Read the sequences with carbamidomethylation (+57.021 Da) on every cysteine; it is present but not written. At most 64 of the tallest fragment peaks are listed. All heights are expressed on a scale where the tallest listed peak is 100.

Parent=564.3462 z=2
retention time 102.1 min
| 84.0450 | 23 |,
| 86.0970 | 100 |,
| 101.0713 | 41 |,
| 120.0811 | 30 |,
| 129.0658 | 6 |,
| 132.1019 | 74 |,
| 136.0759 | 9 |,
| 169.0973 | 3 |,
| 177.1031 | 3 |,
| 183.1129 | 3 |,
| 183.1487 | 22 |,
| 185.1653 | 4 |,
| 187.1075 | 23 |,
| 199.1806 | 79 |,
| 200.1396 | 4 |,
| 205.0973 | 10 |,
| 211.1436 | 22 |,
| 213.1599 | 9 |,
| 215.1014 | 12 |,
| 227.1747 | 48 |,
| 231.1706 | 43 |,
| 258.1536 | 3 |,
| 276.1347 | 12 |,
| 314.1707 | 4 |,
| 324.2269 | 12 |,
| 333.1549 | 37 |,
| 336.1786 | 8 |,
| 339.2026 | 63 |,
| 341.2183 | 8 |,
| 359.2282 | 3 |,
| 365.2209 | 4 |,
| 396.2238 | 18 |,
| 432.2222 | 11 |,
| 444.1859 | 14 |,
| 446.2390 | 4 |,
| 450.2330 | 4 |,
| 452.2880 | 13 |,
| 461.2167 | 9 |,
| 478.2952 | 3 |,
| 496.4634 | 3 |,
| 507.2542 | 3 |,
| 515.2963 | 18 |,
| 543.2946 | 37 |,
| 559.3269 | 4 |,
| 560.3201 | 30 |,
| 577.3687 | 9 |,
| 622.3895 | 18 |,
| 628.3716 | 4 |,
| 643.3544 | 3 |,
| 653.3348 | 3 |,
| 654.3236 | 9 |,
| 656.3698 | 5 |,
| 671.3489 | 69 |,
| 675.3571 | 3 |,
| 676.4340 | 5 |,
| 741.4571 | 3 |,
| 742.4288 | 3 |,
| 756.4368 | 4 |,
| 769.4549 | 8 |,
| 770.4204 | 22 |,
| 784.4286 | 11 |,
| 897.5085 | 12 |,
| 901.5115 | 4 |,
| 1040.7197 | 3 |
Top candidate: LLPLQGFQVL (near certain)
Formula: C55H90N12O13 | Theoretical neutral mass: 1126.6750 Da | Precursor error: +2.5 ppm | Matched intensity: 70% | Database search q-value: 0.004 | Protein: Rieske domain-containing protein (SMACR_09295, A0A8S9A1D5) | Protein positions: 293-302 | Protein's organism: Sordaria macrospora | Neutral mass: 1126.678 Da | Specificity: one end was not made by the enzyme
Ions assigned: 84.05: Imm-Q-NH3; 86.10: Imm-L/I; 101.07: Imm-Q; 120.08: Imm-F; 132.10: y1; 199.18: a2; 213.16: y2-H2O; 227.17: b2; 231.17: y2; 324.23: b3; 333.15: internal-QGF; 339.20: internal-PLQ; 341.22: y3-H2O; 359.23: y3; 396.22: internal-PLQG; 432.22: internal-GFQV; 446.24: internal-LQGF; 452.29: internal-LPLQ; 543.29: internal-PLQGF; 622.39: b6; 671.35: internal-PLQGFQ; 769.45: b7; 897.51: b8; 901.51: y8

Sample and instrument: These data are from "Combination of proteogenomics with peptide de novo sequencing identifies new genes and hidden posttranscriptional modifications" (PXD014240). The analysed material came from Sordaria macrospora. Conditions of this sample: strain: R19027 (wild type); genotype: wild type; genome: PRJNA391581; material: mycelium; time: 7 days; medium: BMM liquid medium; method: trypsin digestion, pH 8. Protease for the digest: trypsin.